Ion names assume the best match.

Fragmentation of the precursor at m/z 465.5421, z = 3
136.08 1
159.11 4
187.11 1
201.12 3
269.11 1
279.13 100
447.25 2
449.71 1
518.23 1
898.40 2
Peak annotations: 898.40 y7, 449.71 y7^2, 518.23 y8^2 +H, 201.12 a2
Rank 1: DLMHHEDDQVR, probability 0.60
Precursor neutral mass: 1393.604 Da

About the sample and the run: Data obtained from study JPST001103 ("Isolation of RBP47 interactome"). The sample originates from Arabidopsis thaliana. Sample conditions: material: leaf; extract: anti-GFP immunoprecipitate, on-bead tryptic digest. Cleaved with trypsin. Mass spectrometer: LTQ Orbitrap.